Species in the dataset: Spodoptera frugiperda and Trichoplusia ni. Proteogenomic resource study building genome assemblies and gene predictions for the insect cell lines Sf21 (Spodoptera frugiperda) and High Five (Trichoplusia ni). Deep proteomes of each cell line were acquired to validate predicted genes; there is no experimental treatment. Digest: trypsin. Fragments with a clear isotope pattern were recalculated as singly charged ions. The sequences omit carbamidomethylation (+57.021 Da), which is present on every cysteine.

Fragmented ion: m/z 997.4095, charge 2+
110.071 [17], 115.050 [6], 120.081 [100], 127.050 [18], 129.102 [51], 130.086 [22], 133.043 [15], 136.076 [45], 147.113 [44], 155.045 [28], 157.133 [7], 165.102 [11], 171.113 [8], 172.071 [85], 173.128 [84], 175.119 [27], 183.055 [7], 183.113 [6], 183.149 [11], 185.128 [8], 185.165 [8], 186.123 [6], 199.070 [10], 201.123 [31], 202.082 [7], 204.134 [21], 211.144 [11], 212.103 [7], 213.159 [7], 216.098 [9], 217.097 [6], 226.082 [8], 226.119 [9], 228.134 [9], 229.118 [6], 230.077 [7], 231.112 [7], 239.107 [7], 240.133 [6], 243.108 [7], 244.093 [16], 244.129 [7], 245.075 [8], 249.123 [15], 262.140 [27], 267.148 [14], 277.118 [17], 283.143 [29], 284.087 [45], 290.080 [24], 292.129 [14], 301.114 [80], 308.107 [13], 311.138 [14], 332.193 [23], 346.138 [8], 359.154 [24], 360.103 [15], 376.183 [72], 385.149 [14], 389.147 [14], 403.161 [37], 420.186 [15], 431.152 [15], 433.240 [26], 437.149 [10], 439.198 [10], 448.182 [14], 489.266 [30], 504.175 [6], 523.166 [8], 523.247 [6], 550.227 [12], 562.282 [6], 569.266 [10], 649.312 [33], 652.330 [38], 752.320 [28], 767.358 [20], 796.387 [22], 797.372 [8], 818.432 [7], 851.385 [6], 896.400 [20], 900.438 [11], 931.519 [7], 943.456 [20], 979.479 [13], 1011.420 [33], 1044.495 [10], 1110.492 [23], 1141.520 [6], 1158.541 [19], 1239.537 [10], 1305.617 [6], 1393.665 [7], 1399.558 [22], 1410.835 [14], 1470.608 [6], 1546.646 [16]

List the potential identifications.
GNEFFCEVDEDYINDK (confident, 99%)

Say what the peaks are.
120.081 is imm. F, 172.071 is b2, 301.114 is b3, 376.183 is y3, 129.102 is y1-H2O, 136.076 is imm. Y, 284.087 is b3-NH3, 147.113 is y1, 652.330 is y5, 1011.420 is y8, 201.123 is int. EV-CO, 489.266 is y4, 155.045 is b2-NH3, 262.140 is y2, 359.154 is y3-NH3, 290.080 is int. CE, 1110.492 is y9, 1399.558 is y11, 130.086 is y1-NH3, 767.358 is y6, 896.400 is y7, 277.118 is int. EF, 1546.646 is y12, 244.093 is int. NE, 249.123 is int. EF-CO, 360.103 is int. DED, 431.152 is b4-NH3, 420.186 is a4, 133.043 is imm. C(cam), 448.182 is b4, 389.147 is int. CEV, 308.107 is int. FC, 437.149 is int. FCE, 1239.537 is y10, 228.134 is int. IN, 216.098 is int. NE-CO, 523.166 is int. DEDY, 245.075 is int. DE, 226.082 is int. NE-H2O, 230.077 is int. ND, 244.129 is y2-H2O, 202.082 is int. ND-CO, 504.175 is int. CEVD, 229.118 is int. EV

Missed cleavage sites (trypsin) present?
Zero missed sites.

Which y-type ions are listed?
y1, y2, y3, y4, y5, y6, y7, y8, y9, y10, y11 and y12.

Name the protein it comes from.
Casein kinase II subunit beta (O76485, Spodoptera frugiperda), residues 18 to 33; the same sequence is also encoded elsewhere (other genes: 3).

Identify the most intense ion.
Assignment for m/z 120.081: imm. F, i.e. the immonium ion of phenylalanine.